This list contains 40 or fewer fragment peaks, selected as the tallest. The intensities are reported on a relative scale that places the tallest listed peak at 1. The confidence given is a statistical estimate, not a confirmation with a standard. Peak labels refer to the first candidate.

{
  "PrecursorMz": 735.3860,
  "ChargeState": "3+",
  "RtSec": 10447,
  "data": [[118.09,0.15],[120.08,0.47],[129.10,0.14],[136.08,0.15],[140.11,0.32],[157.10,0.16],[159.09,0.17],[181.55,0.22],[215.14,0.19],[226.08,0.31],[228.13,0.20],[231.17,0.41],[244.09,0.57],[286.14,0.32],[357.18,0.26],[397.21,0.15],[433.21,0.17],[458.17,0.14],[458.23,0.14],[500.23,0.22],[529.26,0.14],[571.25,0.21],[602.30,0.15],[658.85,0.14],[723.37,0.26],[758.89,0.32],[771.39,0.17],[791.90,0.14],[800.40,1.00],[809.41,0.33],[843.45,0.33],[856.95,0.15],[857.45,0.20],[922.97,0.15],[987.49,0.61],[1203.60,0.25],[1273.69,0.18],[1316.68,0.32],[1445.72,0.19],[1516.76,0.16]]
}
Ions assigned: 118.09 is y1 +V | 231.17 is y2 +L | 157.10 is b2 +VG | 286.14 is b3 +E | 433.21 is b4 +F | 1203.60 is b11 | 602.30 is b11^2 | 1316.68 is b12 +L | 658.85 is b12^2 | 1445.72 is b13 +E | 723.37 is b13^2 | 1516.76 is b14 +A | 758.89 is b14^2 | 809.41 is b15^2 +T | 922.97 is b17^2 +IN | 987.49 is b18^2 +E | 800.40 is b15-18^2 | 856.95 is b16-18^2 | 129.10 is a2 | 215.14 is internal TI | 226.08 is internal NE-18 | 228.13 is internal IN | 244.09 is internal NE | 357.18 is internal INE | 458.23 is internal TINE | 120.08 is Imm-F | 857.45 is b16-18^2 iso1
Rank 1: VGEFSGANKEK[Propionyl]LEATINELV (moderate)

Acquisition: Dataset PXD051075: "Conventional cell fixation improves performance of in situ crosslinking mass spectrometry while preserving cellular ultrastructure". The study's record names Escherichia coli and Homo sapiens. Conditions of this sample: strain: A549; material: cells; treatment: no fixation; dose: 1 mM labeling reagent; time: 30 min labeling; medium: Ham's F-12K with 10% FBS. Enzyme used for proteolysis: trypsin. For these measurements the instrument was Orbitrap Eclipse and fragmentation was done by HCD.